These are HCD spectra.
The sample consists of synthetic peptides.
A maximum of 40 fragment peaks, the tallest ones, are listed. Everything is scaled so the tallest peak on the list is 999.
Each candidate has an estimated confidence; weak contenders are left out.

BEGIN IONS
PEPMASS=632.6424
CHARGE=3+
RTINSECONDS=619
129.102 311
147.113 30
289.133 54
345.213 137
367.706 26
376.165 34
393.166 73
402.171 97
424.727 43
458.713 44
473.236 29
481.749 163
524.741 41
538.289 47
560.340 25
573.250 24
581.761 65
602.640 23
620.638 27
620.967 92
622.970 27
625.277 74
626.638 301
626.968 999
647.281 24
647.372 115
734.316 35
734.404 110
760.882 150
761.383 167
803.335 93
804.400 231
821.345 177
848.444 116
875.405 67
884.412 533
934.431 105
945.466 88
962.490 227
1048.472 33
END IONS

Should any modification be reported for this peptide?
Yes. Modification list: carbamidomethylation on C2.

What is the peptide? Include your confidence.
KC[+57.0215]SPSSSSINNSSSKPTK, probability 0.99

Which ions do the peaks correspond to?
ion	m/z
p-NH3(3+)	626.97
y17(2+)	884.41
y1-H2O	129.10
p-H2O(3+)	626.64
y16(2+)	804.40
y9	962.49
b8	821.35
y15(2+)+i	761.38
y9(2+)	481.75
y15(2+)	760.88
y3	345.21
y8	848.44
y6	647.37
y7	734.40
b9	934.43
b8-H2O(2+)	402.17
b8-H2O	803.34
y9-NH3	945.47
b12(2+)	625.28
b17(2+)	875.41
b11(2+)	581.76
b2	289.13
y10(2+)	538.29
b9-H2O(2+)	458.71
y8(2+)	424.73
b10(2+)	524.74
b7	734.32
b3	376.17
b10	1048.47
y1	147.11
y9-NH3(2+)	473.24
y7(2+)	367.71
y5	560.34
b6	647.28
b11-NH3(2+)	573.25

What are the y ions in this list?
y1, y3, y5, y6, y7, y8, y9, y10, y15, y16 and y17.

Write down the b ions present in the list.
b2, b3, b6, b7, b8, b9, b10, b11, b12 and b17.

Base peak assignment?
m/z 626.968: p-NH3(3+), the whole peptide after loss of ammonia.

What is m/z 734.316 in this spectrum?
m/z 734.316 corresponds to b7, i.e. the first 7 residues (KCSPSSS), charge 1+.